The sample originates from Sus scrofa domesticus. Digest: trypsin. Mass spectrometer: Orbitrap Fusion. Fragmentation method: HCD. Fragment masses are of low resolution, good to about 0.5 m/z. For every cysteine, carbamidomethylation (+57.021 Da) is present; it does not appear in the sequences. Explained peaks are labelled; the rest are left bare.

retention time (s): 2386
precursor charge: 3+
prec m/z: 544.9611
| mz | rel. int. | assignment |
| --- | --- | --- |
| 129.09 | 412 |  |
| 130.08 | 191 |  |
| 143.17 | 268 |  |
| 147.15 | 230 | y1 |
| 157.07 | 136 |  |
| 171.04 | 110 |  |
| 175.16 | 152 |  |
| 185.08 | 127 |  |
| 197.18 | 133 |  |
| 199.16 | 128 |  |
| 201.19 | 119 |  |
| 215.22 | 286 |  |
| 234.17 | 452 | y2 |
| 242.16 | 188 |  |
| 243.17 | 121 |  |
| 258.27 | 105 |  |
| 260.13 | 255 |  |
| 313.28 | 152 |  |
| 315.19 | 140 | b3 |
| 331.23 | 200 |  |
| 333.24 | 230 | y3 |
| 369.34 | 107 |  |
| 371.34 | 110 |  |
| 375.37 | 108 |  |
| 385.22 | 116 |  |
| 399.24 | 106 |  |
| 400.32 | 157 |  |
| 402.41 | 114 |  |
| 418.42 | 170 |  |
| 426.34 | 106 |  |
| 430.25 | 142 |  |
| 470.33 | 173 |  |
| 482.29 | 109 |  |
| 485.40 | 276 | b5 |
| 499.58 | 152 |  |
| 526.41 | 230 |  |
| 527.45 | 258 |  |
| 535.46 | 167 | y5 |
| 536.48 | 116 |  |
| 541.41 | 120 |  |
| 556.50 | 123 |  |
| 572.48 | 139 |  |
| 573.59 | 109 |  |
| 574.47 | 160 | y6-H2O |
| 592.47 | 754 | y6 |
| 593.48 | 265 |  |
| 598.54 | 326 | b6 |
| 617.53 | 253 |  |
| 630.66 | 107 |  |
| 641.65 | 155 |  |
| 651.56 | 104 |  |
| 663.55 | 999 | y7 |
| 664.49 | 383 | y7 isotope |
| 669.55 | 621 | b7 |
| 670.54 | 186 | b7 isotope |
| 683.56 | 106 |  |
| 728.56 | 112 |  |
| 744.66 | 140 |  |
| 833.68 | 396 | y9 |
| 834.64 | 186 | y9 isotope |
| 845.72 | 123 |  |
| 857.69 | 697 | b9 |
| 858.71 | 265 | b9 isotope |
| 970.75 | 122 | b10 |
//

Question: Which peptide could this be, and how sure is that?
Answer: KADIGIAMGIAGSDVSK
Certainty: confident, 99%

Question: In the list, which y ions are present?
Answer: y1, y2, y3, y5, y6, y7 and y9.

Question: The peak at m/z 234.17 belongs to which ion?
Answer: Identity of m/z 234.17: y2 - the last 2 residues (SK), charge 1+.

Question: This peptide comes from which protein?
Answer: Sodium/potassium-transporting ATPase subunit alpha-2 (ATP1A2, D2WKD8), residues 724 to 740 (shared; other genes: 45).